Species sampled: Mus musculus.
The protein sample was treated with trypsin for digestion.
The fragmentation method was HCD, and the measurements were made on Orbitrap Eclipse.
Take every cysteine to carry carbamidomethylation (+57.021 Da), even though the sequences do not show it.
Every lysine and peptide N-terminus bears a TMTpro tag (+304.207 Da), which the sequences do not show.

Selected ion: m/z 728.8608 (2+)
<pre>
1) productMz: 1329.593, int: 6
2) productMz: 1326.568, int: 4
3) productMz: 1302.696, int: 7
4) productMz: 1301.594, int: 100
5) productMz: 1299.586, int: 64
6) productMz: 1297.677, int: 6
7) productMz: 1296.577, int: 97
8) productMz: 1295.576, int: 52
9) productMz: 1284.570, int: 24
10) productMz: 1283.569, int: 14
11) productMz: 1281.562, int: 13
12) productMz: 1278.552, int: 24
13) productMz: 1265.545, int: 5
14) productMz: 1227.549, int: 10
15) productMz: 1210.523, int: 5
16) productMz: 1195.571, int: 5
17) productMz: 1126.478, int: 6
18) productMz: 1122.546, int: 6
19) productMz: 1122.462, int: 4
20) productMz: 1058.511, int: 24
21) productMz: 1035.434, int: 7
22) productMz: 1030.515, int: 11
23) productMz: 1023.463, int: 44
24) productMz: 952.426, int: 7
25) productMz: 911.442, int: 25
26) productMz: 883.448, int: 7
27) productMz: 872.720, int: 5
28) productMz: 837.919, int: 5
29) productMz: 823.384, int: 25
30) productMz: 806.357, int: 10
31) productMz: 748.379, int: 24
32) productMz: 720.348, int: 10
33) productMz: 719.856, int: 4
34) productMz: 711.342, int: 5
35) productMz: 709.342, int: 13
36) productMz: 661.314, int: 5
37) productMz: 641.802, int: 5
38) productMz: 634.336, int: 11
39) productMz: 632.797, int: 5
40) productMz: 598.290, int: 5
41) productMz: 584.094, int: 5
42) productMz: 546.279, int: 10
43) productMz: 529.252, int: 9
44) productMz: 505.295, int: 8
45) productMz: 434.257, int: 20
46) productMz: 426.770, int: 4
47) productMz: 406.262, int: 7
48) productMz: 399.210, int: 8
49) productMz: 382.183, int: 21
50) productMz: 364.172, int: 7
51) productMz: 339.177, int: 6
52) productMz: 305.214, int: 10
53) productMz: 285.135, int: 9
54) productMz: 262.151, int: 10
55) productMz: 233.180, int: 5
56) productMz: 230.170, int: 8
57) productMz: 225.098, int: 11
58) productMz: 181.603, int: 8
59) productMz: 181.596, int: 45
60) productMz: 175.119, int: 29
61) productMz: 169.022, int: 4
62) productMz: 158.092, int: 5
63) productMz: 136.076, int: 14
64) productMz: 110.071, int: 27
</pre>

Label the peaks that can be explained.
1023.46 -> y8; 175.12 -> y1; 110.07 -> imm H; 911.44 -> b5; 823.38 -> y6; 748.38 -> b4; 1058.51 -> b6; 382.18 -> y3-NH3; 434.26 -> b1; 136.08 -> imm Y; 709.34 -> y5; 634.34 -> b3; 1030.52 -> a6; 262.15 -> y2; 720.35 -> prec-NH3²⁺; 305.21 -> cleaved tag; 546.28 -> y4; 806.36 -> y6-NH3; 529.25 -> y4-NH3; 399.21 -> y3; 505.30 -> b2; 952.43 -> y7; 883.45 -> a5; 406.26 -> a1; 598.29 -> b7²⁺; 158.09 -> y1-NH3; 632.80 -> b8-H2O²⁺; 1195.57 -> b7; 641.80 -> b8²⁺; 719.86 -> prec-H2O²⁺

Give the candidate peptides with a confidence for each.
  EAENYFHSR [confident]

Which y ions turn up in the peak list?
y1, y2, y3, y4, y5, y6, y7 and y8.